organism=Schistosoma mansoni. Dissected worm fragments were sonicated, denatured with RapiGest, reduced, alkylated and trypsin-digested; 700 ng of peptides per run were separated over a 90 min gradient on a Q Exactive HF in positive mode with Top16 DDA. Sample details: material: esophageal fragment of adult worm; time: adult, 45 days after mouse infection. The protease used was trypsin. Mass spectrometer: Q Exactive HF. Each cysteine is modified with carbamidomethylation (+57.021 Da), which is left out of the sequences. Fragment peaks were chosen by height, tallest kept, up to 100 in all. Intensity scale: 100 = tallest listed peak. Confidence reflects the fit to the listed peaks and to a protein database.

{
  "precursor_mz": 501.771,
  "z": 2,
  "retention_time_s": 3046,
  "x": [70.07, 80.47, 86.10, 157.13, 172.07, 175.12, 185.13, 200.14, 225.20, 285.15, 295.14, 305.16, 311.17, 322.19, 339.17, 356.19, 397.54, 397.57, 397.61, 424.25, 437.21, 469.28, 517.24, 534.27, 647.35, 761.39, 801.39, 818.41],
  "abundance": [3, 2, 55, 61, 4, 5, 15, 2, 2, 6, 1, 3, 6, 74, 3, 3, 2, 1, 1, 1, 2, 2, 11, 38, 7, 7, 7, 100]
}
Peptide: AIGNLPDFR
How sure: 0.99
Modifications: none
Chemical formula: C45H71N13O13
Calculated monoisotopic mass: 1001.5294 Da
Assigned peaks:
y7 818.41
y2 322.19
a2 157.13
immonium L/I 86.10
y4 534.27
b2 185.13
y4-NH3 517.24
y7-NH3 801.39
y6 761.39
y5 647.35
internal IGN 285.15
y1 175.12
internal GN 172.07
b4-NH3 339.17
b4 356.19
immonium P 70.07
y2-NH3 305.16
y3 437.21
b5 469.28